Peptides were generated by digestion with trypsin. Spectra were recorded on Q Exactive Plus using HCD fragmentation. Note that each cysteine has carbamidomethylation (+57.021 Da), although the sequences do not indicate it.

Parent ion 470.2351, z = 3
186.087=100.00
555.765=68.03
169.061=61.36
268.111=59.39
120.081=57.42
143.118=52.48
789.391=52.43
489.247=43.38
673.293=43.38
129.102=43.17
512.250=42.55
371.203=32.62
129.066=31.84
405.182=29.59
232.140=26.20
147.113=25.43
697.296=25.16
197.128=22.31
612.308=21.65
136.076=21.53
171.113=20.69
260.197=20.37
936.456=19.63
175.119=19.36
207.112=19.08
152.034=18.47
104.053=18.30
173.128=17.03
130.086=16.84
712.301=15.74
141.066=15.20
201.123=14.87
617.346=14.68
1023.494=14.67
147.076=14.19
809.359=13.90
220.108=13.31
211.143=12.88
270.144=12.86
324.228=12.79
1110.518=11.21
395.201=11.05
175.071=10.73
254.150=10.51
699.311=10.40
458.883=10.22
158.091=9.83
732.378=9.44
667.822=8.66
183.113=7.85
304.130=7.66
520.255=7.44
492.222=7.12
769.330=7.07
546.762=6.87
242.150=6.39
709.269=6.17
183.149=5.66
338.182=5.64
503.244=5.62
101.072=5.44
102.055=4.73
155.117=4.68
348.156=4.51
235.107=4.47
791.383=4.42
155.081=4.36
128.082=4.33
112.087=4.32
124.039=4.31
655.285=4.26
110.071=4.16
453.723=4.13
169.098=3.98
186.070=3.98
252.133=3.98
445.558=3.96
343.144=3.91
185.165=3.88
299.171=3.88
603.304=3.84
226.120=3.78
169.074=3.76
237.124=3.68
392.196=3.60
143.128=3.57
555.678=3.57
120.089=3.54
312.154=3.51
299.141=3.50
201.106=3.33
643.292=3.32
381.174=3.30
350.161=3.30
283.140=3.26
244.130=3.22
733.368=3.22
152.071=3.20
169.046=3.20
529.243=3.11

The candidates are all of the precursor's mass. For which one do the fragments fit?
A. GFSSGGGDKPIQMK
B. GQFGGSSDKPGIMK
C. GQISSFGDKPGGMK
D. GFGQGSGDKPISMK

Result: C, GQISSFGDKPGGMK.

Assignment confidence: confident, 99%
Fragment annotation:
mz,ion
186.087,b2
555.765,y11++
169.061,b2-NH3
120.081,imm. F
789.391,y8
489.247,y5
129.102,y1-H2O
512.250,y10++
147.113,y1
612.308,y12++
936.456,y9
207.112,internal SF-CO
104.053,imm. M
173.128,internal IS-CO
130.086,y1-NH3
201.123,internal IS
617.346,y6
1023.494,y10
147.076,internal SS-CO
1110.518,y11
395.201,y8++
175.071,internal SS
158.091,a2
667.822,y13-NH3++
183.113,internal IS-H2O
546.762,y11-H2O++
242.150,internal QI
503.244,y10-H2O++
101.072,imm. Q
235.107,internal SF
155.081,internal PG
343.144,internal PGGM
299.171,b3
603.304,y12-H2O++
392.196,y4
244.130,internal DK